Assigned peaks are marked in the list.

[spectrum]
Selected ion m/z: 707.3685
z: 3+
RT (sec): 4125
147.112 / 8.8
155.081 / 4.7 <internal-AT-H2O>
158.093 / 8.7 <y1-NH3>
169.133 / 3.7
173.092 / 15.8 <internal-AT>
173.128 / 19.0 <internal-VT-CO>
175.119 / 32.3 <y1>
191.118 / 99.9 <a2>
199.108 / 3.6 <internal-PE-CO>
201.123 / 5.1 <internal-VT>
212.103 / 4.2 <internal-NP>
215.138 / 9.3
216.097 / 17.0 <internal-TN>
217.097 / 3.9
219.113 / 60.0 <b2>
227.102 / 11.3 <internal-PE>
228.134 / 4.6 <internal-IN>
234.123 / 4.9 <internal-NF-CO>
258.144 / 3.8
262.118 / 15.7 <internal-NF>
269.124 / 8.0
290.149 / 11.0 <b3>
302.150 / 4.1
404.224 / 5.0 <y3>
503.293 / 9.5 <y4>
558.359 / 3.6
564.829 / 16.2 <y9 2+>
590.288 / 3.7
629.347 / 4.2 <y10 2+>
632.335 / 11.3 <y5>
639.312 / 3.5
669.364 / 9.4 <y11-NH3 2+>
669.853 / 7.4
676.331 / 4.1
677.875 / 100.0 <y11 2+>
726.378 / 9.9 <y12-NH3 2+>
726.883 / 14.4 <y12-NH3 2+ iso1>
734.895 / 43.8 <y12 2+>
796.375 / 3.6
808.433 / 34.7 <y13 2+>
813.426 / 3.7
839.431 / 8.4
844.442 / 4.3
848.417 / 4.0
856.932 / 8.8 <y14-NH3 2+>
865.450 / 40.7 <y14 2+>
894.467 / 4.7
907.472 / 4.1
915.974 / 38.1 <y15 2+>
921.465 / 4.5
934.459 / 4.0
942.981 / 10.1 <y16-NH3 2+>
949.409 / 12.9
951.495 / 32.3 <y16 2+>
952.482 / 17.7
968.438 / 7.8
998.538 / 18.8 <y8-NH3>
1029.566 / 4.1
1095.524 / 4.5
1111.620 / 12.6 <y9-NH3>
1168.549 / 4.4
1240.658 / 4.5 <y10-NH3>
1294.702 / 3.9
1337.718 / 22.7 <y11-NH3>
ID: AFATNFNPEINLREVTQR 99%
Formula: C93H146N28O29
Mass error: +1.2 ppm
Matched intensity: 83%
Bonds covered: 12 of 17
Order not fixed by the main ion series: A1-F2, I10-R13, T16-Q17

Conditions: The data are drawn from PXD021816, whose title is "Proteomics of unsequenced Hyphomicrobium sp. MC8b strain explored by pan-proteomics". The origin of the sample is Hyphomicrobium sp. MC8b. Conditions of this sample: strain: MC8b; material: cells; medium: mineral minimal medium; time: exponential phase; genome: PRJEB40967. Proteolysis was carried out with trypsin. Acquired on Q Exactive HF.